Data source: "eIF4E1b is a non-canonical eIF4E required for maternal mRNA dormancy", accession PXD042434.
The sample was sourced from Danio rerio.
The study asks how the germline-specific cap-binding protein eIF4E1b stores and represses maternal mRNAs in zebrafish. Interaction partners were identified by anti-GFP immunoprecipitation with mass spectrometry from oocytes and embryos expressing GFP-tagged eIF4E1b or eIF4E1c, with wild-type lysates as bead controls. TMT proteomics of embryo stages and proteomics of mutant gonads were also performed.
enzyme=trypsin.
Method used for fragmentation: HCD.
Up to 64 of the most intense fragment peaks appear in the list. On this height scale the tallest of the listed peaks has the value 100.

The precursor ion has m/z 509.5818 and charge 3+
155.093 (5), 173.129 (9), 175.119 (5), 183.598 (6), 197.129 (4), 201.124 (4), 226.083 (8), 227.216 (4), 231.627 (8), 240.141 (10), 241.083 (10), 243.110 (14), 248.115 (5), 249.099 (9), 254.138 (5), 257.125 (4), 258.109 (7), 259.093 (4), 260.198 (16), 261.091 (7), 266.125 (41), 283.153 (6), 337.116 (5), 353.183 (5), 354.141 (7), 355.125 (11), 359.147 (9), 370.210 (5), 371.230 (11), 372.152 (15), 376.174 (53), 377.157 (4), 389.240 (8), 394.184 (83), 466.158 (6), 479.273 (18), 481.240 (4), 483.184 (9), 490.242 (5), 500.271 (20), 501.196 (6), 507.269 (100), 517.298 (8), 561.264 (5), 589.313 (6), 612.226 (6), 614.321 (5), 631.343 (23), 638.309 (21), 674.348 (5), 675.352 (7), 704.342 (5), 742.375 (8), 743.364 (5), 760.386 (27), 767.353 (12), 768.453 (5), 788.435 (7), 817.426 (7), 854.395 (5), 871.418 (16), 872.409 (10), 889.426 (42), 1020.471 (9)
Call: HQQLMEENQELK
Probability correct: 99%
Formula: C63H103N19O23S
Precursor mass error: +2.7 ppm
Explained intensity: 79%
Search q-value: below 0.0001
Protein: Zgc:136962 (mycbp, Q24JV0)
Position in protein: 76-87
Species: Danio rerio
Observed mass: 1525.724 Da
Interpreted peaks: 260.198 y2, 389.240 y3, 517.298 y4, 631.343 y5, 760.386 y6, 889.426 y7, 1020.471 y8, 266.125 b2, 394.184 b3, 507.269 b4, 254.138 b4++, 638.309 b5, 767.353 b6, 371.230 y3-H2O, 500.271 y4-NH3, 614.321 y5-NH3, 742.375 y6-H2O, 743.364 y6-NH3, 871.418 y7-H2O, 872.409 y7-NH3, 248.115 b2-H2O, 249.099 b2-NH3, 376.174 b3-H2O, 377.157 b3-NH3, 490.242 b4-NH3, 479.273 a4, 241.083 int. EE-H2O, 243.110 int. NQ, 257.125 int. QQ, 258.109 int. QE, 259.093 int. EE, 261.091 int. ME, 354.141 int. ENQ-H2O, 370.210 int. QQL, 372.152 int. ENQ, 501.196 int. EENQ